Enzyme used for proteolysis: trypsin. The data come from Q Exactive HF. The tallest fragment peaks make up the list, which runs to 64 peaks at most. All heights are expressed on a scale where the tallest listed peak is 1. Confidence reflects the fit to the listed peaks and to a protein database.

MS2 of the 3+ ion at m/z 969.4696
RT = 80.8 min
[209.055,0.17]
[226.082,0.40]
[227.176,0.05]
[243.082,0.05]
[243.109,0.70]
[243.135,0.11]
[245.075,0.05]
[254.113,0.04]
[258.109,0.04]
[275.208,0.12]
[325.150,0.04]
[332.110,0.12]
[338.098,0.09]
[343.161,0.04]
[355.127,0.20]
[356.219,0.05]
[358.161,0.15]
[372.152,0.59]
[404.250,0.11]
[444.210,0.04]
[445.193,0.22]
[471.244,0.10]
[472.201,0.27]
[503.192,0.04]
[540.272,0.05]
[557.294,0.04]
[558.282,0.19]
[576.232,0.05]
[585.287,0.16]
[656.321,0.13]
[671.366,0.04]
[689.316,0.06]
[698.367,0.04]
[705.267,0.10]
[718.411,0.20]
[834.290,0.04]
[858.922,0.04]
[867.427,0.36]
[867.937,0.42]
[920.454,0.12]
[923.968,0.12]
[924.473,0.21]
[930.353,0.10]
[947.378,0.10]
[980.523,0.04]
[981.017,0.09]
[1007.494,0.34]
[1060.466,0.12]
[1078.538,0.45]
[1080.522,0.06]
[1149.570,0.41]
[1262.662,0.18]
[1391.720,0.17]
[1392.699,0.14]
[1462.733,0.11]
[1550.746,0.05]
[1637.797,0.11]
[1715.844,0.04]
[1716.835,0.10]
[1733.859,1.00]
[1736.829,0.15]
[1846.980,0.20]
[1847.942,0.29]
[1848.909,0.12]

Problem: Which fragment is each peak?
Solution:
275.208 → y2 +KK
404.250 → y3 +E
718.411 → y6 +SNI
920.454 → y8 +SD
1007.494 → y9 +S
1078.538 → y10 +A
1149.570 → y11 +A
1262.662 → y12 +L
1391.720 → y13 +E
1462.733 → y14 +A
1733.859 → y17 +PSS
867.427 → y17++
923.968 → y18++ +L
980.523 → y19++ +I
243.109 → b2 +NQ
372.152 → b3 +E
503.192 → b4 +M
834.290 → b7 +SDE
947.378 → b8 +L
1060.466 → b9 +I
1715.844 → y17-H2O
1716.835 → y17-NH3
858.922 → y17-NH3++
226.082 → b2-NH3
355.127 → b3-NH3
930.353 → b8-NH3
227.176 → internal-LI
243.135 → internal-EL
245.075 → internal-DE
258.109 → internal-QE
332.110 → internal-SDE
343.161 → internal-PSSA
356.219 → internal-ELI
358.161 → internal-DEL
444.210 → internal-SNIE
445.193 → internal-SDEL
471.244 → internal-DELI
472.201 → internal-PSSAE
585.287 → internal-PSSAEL
924.473 → y18++ isotope
981.017 → y19++ isotope

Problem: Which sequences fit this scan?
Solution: NQEMSDELILPSSAELAASSDSNIEKK
ID confidence: confident, 99%

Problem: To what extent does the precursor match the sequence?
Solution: Using the theoretical m/z of 969.4694, one obtains an error of +0.2 ppm.

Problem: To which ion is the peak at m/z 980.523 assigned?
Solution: The signal at m/z 980.523 is annotated y19++: the last 19 residues (ILPSSAELAASSDSNIEKK), charge 2+.